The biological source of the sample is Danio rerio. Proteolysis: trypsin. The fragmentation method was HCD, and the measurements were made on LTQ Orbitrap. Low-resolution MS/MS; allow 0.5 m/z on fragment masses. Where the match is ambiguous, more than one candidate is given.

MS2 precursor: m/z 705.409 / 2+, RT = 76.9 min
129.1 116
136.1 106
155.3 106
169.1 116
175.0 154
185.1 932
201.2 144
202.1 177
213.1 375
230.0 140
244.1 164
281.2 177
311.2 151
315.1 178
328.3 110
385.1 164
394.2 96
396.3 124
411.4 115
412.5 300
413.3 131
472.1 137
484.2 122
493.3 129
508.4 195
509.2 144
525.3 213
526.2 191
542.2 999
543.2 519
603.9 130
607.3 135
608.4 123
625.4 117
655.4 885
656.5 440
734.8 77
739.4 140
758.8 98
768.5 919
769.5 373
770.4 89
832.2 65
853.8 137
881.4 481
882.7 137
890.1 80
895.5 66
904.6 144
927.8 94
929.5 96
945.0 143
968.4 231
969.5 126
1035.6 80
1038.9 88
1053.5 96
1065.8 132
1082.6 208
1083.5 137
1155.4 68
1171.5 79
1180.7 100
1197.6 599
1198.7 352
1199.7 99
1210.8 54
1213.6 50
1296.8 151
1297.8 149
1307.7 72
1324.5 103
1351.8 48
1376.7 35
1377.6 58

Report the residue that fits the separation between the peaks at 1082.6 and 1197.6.
Observed 115.0, residue mass 115.0, matched to aspartate (D).

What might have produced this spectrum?
IVDNSLILPNVGR (99%)

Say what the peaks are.
175.0 (y1+), 185.1 (a2+), 213.1 (b2+), 328.3 (b3+ or y6++), 525.3 (y5-NH3+), 542.2 (y5+), 625.4 (b6-NH3+), 655.4 (y6+), 656.5 (y6+ M+1), 768.5 (y7+), 769.5 (y7+ M+1), 881.4 (y8+), 968.4 (y9+), 969.5 (y9+ M+1), 1082.6 (y10+), 1083.5 (y10+ M+1), 1180.7 (y11-NH3+), 1197.6 (y11+), 1198.7 (y11+ M+1), 1296.8 (y12+), 1297.8 (y12+ M+1)

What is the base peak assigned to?
m/z 542.2 is y5+: the last 5 residues (PNVGR), charge 1+.